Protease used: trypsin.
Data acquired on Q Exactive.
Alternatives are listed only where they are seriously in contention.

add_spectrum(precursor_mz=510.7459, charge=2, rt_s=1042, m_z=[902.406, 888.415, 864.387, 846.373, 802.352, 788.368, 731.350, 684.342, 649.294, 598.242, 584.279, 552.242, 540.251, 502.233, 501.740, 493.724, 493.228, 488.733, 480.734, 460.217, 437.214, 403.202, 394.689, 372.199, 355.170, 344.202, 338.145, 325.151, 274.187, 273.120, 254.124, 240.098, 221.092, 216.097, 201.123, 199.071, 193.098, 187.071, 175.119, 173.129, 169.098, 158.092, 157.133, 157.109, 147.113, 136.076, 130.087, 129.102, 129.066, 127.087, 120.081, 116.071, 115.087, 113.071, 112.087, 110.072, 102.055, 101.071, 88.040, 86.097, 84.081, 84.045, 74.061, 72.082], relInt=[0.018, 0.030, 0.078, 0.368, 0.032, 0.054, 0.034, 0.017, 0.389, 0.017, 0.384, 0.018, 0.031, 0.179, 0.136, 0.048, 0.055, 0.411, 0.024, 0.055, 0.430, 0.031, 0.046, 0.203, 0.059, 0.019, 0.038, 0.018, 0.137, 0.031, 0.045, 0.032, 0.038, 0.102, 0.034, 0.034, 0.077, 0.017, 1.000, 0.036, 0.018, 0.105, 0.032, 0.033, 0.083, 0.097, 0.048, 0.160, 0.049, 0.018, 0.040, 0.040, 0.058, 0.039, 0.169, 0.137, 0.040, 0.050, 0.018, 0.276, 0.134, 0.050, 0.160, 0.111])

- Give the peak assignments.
  y1+ at 175.119; y3+ at 437.214; y4+ at 552.242; y5+ at 649.294; y5++ at 325.151; y6++ at 403.202; b2+ at 216.097; b3+ at 372.199; b5+ at 584.279; b6+ at 731.350; b7+ at 846.373; y1-H2O+ at 157.109; y1-NH3+ at 158.092; y2-NH3+ at 273.120; y6-NH3+ at 788.368; y6-NH3++ at 394.689; y7-NH3+ at 902.406; b2-NH3+ at 199.071; b3-NH3+ at 355.170; a1+ at 74.061; a3+ at 344.202; precursor-H2O++ at 501.740; precursor-NH3++ at 502.233; imm(D) at 88.040; imm(R-NH3) at 112.087; imm(F) at 120.081

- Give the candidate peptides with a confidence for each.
  TNRPDFDR, 99%

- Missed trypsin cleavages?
  The peptide contains none.

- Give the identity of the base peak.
  The signal at m/z 175.119 is annotated y1+: the last residue (R), charge 1+.

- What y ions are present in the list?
  y1, y3, y4, y5 and y6.